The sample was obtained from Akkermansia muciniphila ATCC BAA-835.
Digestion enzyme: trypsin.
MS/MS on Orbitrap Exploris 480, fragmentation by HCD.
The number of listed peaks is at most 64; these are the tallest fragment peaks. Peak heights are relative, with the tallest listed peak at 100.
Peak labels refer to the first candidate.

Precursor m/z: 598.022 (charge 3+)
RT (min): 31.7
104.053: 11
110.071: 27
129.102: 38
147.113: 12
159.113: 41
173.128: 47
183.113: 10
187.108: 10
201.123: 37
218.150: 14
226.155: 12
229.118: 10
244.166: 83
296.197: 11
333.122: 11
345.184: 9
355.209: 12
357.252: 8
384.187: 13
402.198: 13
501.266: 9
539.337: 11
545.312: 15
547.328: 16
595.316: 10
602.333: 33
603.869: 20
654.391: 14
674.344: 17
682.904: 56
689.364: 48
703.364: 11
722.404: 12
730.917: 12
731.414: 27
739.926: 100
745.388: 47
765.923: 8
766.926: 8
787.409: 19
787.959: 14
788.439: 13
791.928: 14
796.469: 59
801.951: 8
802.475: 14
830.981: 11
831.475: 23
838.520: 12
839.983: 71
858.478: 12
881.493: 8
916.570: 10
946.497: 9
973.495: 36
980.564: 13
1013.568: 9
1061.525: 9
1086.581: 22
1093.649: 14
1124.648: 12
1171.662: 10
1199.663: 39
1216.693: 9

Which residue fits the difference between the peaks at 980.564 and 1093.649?
A residue mass of 113.084, that of leucine or isoleucine (L/I), matches the observed gap of 113.085.

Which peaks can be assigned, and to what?
y(1)+ +K = 147.113, y(2)+ +A = 218.150, y(3)+ +H = 355.209, y(8)+ = 881.493, y(9)+ +V = 980.564, y(10)+ +I = 1093.649, y(10)++ = 547.328, y(11)++ +I = 603.869, y(12)++ +T = 654.391, y(13)++ +G = 682.904, y(14)++ +N = 739.926, y(15)++ +L = 796.469, y(16)++ +S = 839.983, b(2)+ +LS = 201.123, b(15)++ = 787.959, y(1)-H2O+ = 129.102, y(14)-H2O++ = 730.917, y(14)-NH3++ = 731.414, y(16)-H2O++ = 830.981, y(16)-NH3++ = 831.475, b(2)-H2O+ = 183.113, b(3)-H2O+ = 296.197, a(2)+ = 173.128, DI internal = 229.118, Imm-H = 110.071

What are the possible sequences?
LSLNGTIIVARDIAHAK
Certainty: secure
Likely interfering peptide: SVTRTEALDLIKDGTVSGGMIPK/4 at m/z 597.83, with b(2)+ = 187.108, y(2)+ = 244.166, y(3)+ = 357.252, y(5)+ = 545.312, y(6)+ = 602.333, b(6)+ = 674.344, y(7)+ = 689.364, b(7)+ = 745.388, y(10)+ = 946.497, b(9)+ = 973.495, y(11)+ = 1061.525, b(10)+ = 1086.581, b(11)+ = 1199.663